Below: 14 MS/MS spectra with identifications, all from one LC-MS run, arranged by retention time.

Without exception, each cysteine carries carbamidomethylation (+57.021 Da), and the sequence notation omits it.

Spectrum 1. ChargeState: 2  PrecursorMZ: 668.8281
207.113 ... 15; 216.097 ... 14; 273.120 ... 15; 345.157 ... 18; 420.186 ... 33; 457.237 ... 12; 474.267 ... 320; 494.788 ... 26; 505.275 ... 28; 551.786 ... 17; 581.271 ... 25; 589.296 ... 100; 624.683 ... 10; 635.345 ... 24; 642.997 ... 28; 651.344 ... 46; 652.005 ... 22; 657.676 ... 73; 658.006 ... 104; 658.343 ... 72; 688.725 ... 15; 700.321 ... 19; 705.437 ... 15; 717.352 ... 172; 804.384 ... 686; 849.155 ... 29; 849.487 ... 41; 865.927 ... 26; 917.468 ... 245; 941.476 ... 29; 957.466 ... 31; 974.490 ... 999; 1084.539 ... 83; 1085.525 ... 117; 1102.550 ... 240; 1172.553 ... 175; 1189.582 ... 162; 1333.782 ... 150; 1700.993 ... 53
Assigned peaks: a2 (207.113), int. SQ (216.097), int. SQG (273.120), b3-H2O (345.157), b4 (420.186), y4-NH3 (457.237), y4 (474.267), y5 (589.296), y6-NH3 (700.321), y6 (717.352), y7 (804.384), y8 (917.468), y9-NH3 (957.466), y9 (974.490), y10-H2O (1084.539), y10-NH3 (1085.525), y10 (1102.550), y11-NH3 (1172.553), y11 (1189.582)
Peptide candidates:
* FSQGLSQDPTTR (confidence 99%)
Mods: none
Elemental formula: C56H89N17O21
Calculated mass: 1335.6419 Da
Intensity explained: 81%
Bond coverage: 8 of 11
Measured neutral mass: 1335.642 Da

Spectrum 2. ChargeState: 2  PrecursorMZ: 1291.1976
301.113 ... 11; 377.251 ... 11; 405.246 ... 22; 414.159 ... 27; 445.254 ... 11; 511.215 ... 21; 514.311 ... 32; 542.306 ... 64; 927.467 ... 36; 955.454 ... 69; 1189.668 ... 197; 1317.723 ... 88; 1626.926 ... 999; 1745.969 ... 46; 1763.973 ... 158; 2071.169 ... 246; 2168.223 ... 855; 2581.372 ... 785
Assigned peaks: int. EGN (301.113), int. PPPL (405.246), b4 (414.159), int. PPLH (445.254), b5 (511.215), int. PPPLH (542.306), a9 (927.467), b9 (955.454), y10 (1189.668), y11 (1317.723), y14 (1626.926), y15-H2O (1745.969), y15 (1763.973), y18 (2071.169), y19 (2168.223), precursor (2581.372)
Peptide candidates:
* (ac)-AEGNPPPLHPVLQPLSFLLGTWR (confidence 90%)
Mods: acetylation on the N-terminus
Elemental formula: C122H185N31O31
Calculated mass: 2580.3853 Da
Intensity explained: 99%
Bond coverage: 6 of 22
Measured neutral mass: 2580.381 Da

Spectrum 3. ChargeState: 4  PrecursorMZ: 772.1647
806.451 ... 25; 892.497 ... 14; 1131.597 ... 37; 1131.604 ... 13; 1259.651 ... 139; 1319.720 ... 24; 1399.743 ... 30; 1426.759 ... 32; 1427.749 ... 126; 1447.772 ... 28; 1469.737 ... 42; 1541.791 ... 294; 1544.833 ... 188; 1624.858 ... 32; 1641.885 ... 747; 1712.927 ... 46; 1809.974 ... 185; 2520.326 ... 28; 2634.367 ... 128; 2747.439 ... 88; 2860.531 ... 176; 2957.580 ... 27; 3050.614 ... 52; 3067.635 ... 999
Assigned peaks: b7-NH3 (806.451), y8-NH3 (892.497), b10-NH3 (1131.597), b11-NH3 (1259.651), y12 (1319.720), b13-H2O (1426.759), b13-NH3 (1427.749), y14 (1447.772), y15 (1544.833), y16-NH3 (1624.858), y16 (1641.885), y17 (1712.927), y18 (1809.974), y24 (2520.326), y25 (2634.367), y26 (2747.439), y27 (2860.531), y28 (2957.580)
Peptide candidates:
* QPLLNTRPNNQPAPPGAPAQNPPSRPTVR (confidence 90%)
Mods: none
Elemental formula: C133H217N45O40
Calculated mass: 3084.6329 Da
Intensity explained: 59%
Bond coverage: 11 of 28
Measured neutral mass: 3084.630 Da

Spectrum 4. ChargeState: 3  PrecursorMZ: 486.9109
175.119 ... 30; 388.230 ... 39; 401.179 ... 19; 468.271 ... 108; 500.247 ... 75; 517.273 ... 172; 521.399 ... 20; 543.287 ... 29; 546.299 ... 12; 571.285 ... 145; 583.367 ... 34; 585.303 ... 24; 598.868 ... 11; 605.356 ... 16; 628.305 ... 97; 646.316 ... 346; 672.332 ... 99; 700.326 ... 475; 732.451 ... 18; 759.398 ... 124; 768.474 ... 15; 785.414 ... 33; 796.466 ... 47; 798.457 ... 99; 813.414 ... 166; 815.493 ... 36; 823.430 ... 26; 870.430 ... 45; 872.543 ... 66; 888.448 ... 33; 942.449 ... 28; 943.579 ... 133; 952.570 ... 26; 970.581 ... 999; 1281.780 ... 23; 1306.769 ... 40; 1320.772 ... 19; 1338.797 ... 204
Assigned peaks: y1 (175.119), y3 (388.230), b3 (401.179), b4 (500.247), y4 (517.273), a5 (543.287), b5 (571.285), y5-H2O (628.305), y5 (646.316), a6 (672.332), b6 (700.326), y6 (759.398), a7 (785.414), b7 (813.414), y7-H2O (870.430), y7 (888.448), b8 (942.449)
Peptide candidates:
* DREVAELEENVR (confidence 99%)
Mods: none
Elemental formula: C59H99N19O24
Calculated mass: 1457.7110 Da
Intensity explained: 50%
Bond coverage: 8 of 11
Measured neutral mass: 1457.711 Da

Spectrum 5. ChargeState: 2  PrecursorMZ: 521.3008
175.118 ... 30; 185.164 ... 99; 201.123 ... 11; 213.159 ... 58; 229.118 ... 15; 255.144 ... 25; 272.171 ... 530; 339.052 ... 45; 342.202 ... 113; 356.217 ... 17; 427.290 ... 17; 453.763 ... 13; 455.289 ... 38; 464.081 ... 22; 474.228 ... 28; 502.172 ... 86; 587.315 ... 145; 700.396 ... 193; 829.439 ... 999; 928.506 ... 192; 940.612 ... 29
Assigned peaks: y1 (175.118), a2 (185.164), int. LS (201.123), b2 (213.159), int. VE (229.118), y2-NH3 (255.144), y2 (272.171), b3 (342.202), int. ELL (356.217), a4 (427.290), b4 (455.289), y4 (474.228), y5 (587.315), y6 (700.396), y7 (829.439), y8 (928.506)
Peptide candidates:
* IVELLSDPR (confidence 99%)
Mods: none
Elemental formula: C46H80N12O15
Calculated mass: 1040.5866 Da
Intensity explained: 93%
Bond coverage: 7 of 8
Measured neutral mass: 1040.587 Da

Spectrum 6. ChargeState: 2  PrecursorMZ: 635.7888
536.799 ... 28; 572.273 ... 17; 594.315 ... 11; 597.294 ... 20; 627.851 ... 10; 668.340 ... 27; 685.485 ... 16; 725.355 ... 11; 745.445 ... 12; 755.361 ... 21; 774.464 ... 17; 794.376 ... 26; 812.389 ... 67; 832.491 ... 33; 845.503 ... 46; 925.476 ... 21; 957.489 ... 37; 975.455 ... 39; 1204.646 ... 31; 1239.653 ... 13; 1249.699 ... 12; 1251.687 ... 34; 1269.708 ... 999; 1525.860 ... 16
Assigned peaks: y5 (597.294), y6 (668.340), y7 (755.361), y8-H2O (794.376), y8 (812.389), y9 (975.455)
Peptide candidates:
* (pyro)-QSPYGSAGYTTR (confidence 90%)
Mods: cyclisation to pyroglutamate on the N-terminus
Elemental formula: C55H79N15O20
Calculated mass: 1269.5626 Da
Intensity explained: 13%
Bond coverage: 5 of 11
Measured neutral mass: 1269.563 Da

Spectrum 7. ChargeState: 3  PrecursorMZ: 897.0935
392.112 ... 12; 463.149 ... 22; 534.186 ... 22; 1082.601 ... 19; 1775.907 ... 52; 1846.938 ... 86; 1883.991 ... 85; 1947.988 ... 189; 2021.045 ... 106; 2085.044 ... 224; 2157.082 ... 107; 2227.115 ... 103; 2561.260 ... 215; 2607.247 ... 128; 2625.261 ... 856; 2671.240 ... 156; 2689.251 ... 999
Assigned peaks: b3 (392.112), b4 (463.149), b5 (534.186), y11 (1082.601), y18 (1775.907), y19 (1846.938), y20-CH4SO (1883.991), y20 (1947.988), y21-CH4SO (2021.045), y21 (2085.044), y23 (2227.115), precursor (2689.251)
Peptide candidates:
* (ac)-SM(ox)DAAAHTASSTSM(ox)LAPSVSLRPGGGR (confidence 90%)
Mods: acetylation on the N-terminus, oxidation on M2 and oxidation on M14
Elemental formula: C108H181N35O41S2
Calculated mass: 2688.2596 Da
Intensity explained: 57%
Bond coverage: 8 of 26
Measured neutral mass: 2688.259 Da

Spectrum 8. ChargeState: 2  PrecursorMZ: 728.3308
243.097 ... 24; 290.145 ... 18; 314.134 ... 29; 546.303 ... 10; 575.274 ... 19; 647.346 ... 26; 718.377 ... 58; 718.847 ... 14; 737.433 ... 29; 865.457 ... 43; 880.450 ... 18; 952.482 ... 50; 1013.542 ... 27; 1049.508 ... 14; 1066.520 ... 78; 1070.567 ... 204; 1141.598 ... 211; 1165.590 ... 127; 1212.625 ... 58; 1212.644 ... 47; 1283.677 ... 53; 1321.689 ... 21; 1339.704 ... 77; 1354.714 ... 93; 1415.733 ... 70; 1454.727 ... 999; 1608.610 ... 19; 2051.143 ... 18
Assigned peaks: y6 (546.303), y7 (647.346), y8 (718.377), y9 (865.457), y10 (952.482), y11-NH3 (1049.508), y11 (1066.520)
Peptide candidates:
* (ac)-M(ox)EANSFATSVGAGR (confidence 90%)
Mods: acetylation on the N-terminus and oxidation on M1
Elemental formula: C59H94N18O23S
Calculated mass: 1454.6460 Da
Intensity explained: 11%
Bond coverage: 6 of 13
Measured neutral mass: 1454.647 Da

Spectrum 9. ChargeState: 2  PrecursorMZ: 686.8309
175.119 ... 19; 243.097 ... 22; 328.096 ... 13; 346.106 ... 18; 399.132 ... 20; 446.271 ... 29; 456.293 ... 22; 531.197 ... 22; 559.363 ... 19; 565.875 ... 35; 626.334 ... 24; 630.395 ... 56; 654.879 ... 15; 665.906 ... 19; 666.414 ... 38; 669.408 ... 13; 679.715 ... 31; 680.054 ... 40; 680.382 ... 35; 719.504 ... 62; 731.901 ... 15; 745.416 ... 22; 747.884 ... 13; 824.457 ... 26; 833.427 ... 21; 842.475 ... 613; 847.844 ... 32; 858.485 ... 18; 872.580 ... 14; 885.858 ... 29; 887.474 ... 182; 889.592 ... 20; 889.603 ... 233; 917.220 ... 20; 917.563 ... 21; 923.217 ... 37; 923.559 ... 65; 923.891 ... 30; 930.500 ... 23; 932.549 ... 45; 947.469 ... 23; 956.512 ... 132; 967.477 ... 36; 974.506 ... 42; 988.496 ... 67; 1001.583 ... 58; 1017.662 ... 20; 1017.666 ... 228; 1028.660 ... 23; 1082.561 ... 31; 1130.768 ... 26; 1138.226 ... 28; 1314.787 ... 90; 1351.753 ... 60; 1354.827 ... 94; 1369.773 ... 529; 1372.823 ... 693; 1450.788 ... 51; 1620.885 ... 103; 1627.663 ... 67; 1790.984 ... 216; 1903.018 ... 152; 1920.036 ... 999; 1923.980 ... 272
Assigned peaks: y1 (175.119), b3-H2O (328.096), b3 (346.106), b4-H2O (399.132), y4 (446.271), b5 (531.197), y5 (559.363), y6 (630.395), y7 (745.416), y8-H2O (824.457), y8 (842.475), y9 (956.512)
Peptide candidates:
* (pyro)-QM(ox)SANPDALSLAR (confidence 99%)
Mods: cyclisation to pyroglutamate on the N-terminus and oxidation on M2
Elemental formula: C56H93N17O21S
Calculated mass: 1371.6453 Da
Intensity explained: 16%
Bond coverage: 8 of 12
Measured neutral mass: 1371.647 Da

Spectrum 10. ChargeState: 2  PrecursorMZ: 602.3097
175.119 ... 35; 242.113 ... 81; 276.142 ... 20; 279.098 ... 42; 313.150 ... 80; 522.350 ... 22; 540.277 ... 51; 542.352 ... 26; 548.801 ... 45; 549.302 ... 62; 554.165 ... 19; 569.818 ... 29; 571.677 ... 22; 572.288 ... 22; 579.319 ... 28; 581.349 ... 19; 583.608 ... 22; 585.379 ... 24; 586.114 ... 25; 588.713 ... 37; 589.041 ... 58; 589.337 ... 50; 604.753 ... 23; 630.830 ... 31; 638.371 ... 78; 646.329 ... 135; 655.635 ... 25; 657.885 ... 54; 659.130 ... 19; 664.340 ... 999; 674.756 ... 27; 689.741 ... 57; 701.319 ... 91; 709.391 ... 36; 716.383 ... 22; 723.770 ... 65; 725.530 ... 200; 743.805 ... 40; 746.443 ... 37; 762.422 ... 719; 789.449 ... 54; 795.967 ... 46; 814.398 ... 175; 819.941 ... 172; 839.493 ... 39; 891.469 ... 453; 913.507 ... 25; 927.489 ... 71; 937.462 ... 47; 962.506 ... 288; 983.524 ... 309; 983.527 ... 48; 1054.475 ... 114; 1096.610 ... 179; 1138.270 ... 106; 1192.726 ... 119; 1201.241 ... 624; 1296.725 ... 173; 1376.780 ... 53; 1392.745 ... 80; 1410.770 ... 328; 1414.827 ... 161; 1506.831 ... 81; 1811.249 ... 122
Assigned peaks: y1 (175.119), b3 (242.113), b4 (313.150), b6 (540.277), y6-H2O (646.329), y6 (664.340), y8 (891.469), y9 (962.506)
Peptide candidates:
* (ac)-AGAAQVPTSFGR (confidence 90%)
Mods: acetylation on the N-terminus
Elemental formula: C52H82N16O17
Calculated mass: 1202.6044 Da
Intensity explained: 29%
Bond coverage: 4 of 11
Measured neutral mass: 1202.605 Da

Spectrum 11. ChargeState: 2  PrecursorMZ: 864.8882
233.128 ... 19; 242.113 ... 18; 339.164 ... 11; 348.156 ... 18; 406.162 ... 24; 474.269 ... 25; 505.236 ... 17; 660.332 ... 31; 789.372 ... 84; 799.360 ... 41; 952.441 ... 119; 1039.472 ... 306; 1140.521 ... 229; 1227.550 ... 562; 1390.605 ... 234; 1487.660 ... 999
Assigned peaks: b2 (242.113), b3 (339.164), int. PYS (348.156), y4 (474.269), y6 (660.332), y7 (789.372), y14-H2O++ (799.360), y8 (952.441), y9 (1039.472), y10 (1140.521), y11 (1227.550), y12 (1390.605), y13 (1487.660)
Peptide candidates:
* (ac)-AQPYSTSYEADEGLR (confidence 99%)
Mods: acetylation on the N-terminus
Elemental formula: C74H109N19O29
Calculated mass: 1727.7639 Da
Intensity explained: 98%
Bond coverage: 9 of 14
Measured neutral mass: 1727.762 Da

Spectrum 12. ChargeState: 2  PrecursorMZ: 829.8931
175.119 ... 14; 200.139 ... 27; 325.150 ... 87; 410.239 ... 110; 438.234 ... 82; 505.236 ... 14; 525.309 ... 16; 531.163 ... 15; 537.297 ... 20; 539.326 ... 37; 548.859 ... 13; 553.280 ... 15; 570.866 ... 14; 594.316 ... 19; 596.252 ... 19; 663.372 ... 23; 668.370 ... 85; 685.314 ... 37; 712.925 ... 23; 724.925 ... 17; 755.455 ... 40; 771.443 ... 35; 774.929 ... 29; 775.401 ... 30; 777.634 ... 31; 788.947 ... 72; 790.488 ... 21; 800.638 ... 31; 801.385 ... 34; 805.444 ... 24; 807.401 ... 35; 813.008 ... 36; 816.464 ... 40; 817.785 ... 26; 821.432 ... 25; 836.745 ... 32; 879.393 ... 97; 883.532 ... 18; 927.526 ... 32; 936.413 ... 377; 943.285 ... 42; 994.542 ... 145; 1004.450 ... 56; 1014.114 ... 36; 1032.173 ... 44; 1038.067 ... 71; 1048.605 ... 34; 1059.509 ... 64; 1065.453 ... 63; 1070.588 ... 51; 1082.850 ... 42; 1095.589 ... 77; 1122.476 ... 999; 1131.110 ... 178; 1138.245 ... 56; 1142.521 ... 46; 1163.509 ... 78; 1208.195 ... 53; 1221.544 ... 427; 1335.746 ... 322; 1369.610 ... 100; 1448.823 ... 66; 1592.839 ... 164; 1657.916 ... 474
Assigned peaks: y1 (175.119), b3 (325.150), a4 (410.239), b4 (438.234), y5 (505.236), b5 (537.297), b6 (594.316), y8 (879.393), y9 (936.413), y10 (1065.453), y11 (1122.476), y12 (1221.544)
Peptide candidates:
* (pyro)-QVNIVGEGPNYGDTGR (confidence 99%)
Mods: cyclisation to pyroglutamate on the N-terminus
Elemental formula: C70H107N21O26
Calculated mass: 1657.7696 Da
Intensity explained: 42%
Bond coverage: 8 of 15
Measured neutral mass: 1657.772 Da

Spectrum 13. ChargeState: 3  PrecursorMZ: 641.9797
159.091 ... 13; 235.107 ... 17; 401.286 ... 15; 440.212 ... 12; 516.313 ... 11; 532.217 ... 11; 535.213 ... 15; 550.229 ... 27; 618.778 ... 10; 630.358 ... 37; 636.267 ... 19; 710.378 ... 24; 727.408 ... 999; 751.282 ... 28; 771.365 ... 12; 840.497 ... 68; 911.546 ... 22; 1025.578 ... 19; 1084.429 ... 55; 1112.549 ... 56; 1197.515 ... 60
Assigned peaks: imm W (159.091), a2 (235.107), y3 (401.286), int. LPND (440.212), y4 (516.313), b4-H2O (532.217), b4 (550.229), y5 (630.358), y6-NH3 (710.378), y6 (727.408), y7 (840.497), y8 (911.546), y9 (1025.578), b9 (1084.429), b10 (1197.515)
Peptide candidates:
* DFWTFDSNALPNDLIR (confidence 99%)
Mods: none
Elemental formula: C88H126N22O27
Calculated mass: 1922.9163 Da
Intensity explained: 91%
Bond coverage: 8 of 15
Measured neutral mass: 1922.917 Da

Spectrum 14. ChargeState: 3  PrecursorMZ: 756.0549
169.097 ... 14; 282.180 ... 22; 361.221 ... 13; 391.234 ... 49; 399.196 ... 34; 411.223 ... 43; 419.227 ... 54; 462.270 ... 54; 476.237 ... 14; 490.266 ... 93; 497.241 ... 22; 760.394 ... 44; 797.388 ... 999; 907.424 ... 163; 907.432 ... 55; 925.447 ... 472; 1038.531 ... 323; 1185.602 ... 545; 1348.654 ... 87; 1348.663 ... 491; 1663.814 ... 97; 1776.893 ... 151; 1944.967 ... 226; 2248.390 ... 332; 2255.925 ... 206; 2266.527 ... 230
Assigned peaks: int. PA (169.097), int. LPA (282.180), y3 (361.221), a4 (391.234), y7++ (399.196), int. PALE (411.223), b4 (419.227), a5 (462.270), b5 (490.266), int. SVYF (497.241), y7 (797.388), y8-H2O (907.432), y8 (925.447), y9 (1038.531), y10 (1185.602), y11 (1348.663), y14 (1663.814), y15 (1776.893), y17 (1944.967)
Peptide candidates:
* (pyro)-QPLPALESVYFIQPSHDSVR (confidence 99%)
Mods: cyclisation to pyroglutamate on the N-terminus
Elemental formula: C104H156N26O31
Calculated mass: 2265.1430 Da
Intensity explained: 78%
Bond coverage: 10 of 19
Measured neutral mass: 2265.143 Da

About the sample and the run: Sample from Physcomitrium patens. The digest was prepared with trypsin. Instrument used: LTQ Orbitrap Velos.